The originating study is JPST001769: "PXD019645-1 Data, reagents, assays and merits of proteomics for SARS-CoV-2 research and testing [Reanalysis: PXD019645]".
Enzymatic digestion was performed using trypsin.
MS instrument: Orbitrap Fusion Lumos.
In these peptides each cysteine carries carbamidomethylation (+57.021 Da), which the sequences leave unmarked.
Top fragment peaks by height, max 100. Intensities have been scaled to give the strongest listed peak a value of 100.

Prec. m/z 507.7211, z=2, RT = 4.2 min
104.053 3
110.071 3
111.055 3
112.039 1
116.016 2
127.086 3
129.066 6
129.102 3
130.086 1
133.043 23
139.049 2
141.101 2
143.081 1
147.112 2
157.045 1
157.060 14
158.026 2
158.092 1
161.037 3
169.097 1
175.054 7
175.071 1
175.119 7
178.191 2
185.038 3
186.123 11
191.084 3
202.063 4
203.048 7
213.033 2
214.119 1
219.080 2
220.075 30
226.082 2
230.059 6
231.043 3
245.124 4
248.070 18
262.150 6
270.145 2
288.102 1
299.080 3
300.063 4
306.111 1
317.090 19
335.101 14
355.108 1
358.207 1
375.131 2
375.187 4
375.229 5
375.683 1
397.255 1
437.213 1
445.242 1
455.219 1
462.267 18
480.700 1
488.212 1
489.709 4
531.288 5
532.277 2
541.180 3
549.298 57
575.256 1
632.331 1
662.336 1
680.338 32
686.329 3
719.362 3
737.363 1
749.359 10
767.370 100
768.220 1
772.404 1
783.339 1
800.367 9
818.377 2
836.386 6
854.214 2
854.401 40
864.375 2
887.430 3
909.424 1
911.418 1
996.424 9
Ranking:
* CSSMSSLSR: confident, 99%
Modified residues: only the fixed ones
Formula: C37H67N13O16S2
Calculated monoisotopic mass: 1013.4270 Da
Precursor mass error: +0.6 ppm
Backbone bonds with an ion: 7 of 8
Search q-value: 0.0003
Residues the ladder does not order: S6-L7
Peak annotations:
ion	m/z
y7	767.370
y5	549.298
y8	854.401
y6	680.338
a2	220.075
a1	133.043
b3-H2O	317.090
b2	248.070
y4	462.267
internal SS-H2O	157.060
b3	335.101
y7-H2O	749.359
y1	175.119
y8-H2O	836.386
y2	262.150
b2-H2O	230.059
y5-H2O	531.288
y7-H2O²⁺	375.187
y2-NH3	245.124
immonium M	104.053
internal SM-CO	191.084
internal SM	219.080
y5-NH3	532.277
y1-NH3	158.092
internal SSM-H2O	288.102
y3-NH3	358.207
internal SSM	306.111
y4-NH3	445.242
internal SS	175.071